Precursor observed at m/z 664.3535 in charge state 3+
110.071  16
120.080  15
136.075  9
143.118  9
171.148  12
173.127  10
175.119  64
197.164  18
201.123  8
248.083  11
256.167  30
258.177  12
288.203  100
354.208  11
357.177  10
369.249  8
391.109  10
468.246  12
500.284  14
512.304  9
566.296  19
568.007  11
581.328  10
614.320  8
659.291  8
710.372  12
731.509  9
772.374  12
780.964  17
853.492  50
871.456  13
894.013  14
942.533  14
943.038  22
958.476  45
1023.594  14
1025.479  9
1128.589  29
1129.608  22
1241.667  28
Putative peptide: PLE[+14.0157]NLEEEGLPK[+14.0157]NPDLR
Confidence in the match: fairly confident, 85%
Modified residues: methylation on E3 and methylation on K12; Chemical formula: C87H143N23O30; Cleavages seen: 10 of 16; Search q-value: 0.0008; Organism: Mus musculus
Fragment assignments: y1 at 175.119, y2 at 288.203, NLE internal at 357.177, b4 at 468.246, y4 at 500.284, y9++ at 512.304, PK[+14.0157]NPD internal at 566.296, b5 at 581.328, y5 at 614.320, b6 at 710.372, y7 at 853.492, y9 at 1023.594, b9 at 1025.479

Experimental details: Sample origin: Mus musculus. The study asks which neuronal proteins are proteolytically processed during glutamate-induced excitotoxicity, using N-terminomics (TAILS) on cultured mouse cortical neurons. Untreated neurons and neurons treated with 100 µM glutamate, with or without 20 µM calpeptin, for 30 or 240 min were differentially dimethyl-labelled and combined 1:1, in three biological replicates. These runs appear to be fractions of a calpeptin plus glutamate, 240 min, replicate 3 mix. Conditions of this sample: strain: C57BL/6; material: primary cortical neurons (embryonic, 7 days in vitro); medium: neurobasal medium with B27; extract: N-terminal peptide enrichment (TAILS); fraction: fraction 2. For digestion, trypsin was used. Acquired on LTQ Orbitrap with HCD.